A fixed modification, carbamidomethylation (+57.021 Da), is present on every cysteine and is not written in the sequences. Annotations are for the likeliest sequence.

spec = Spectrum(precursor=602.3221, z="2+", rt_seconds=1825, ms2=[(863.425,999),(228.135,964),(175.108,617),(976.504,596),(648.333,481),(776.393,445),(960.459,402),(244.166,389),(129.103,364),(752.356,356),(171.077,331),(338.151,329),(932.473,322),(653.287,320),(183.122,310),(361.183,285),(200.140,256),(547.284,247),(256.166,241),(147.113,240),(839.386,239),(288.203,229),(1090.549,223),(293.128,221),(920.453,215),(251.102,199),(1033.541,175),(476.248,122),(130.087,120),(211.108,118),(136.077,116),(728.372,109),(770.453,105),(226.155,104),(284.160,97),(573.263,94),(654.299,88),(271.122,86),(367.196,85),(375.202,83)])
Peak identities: 375.20 is y3, 476.25 is y4, 547.28 is y5, 648.33 is y6, 776.39 is y7, 863.43 is y8, 976.50 is y9, 1090.55 is y10, 228.14 is b2, 211.11 is b2-NH3, 200.14 is a2
Possible peptides:
- INLSQTATAER, probability 0.99
Molecular formula: C49H86N16O19
Share of listed intensity explained: 40%
Cleavages seen: 8 of 10
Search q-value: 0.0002
From protein: Lrp-2, leucine-responsive regulatory protein (lrp-2, Q57BU8)
Protein positions: 30-40
Taxon: Brucella abortus
Residues whose order the peaks leave open: A9-R11

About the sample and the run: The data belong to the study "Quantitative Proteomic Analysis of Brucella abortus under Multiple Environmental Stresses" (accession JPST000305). The specimen is from Brucella abortus. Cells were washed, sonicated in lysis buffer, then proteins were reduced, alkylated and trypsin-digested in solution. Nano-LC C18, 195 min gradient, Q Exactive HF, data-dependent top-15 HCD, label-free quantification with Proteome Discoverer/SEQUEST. Sample conditions: strain: 104-M; material: cells. Protease: trypsin.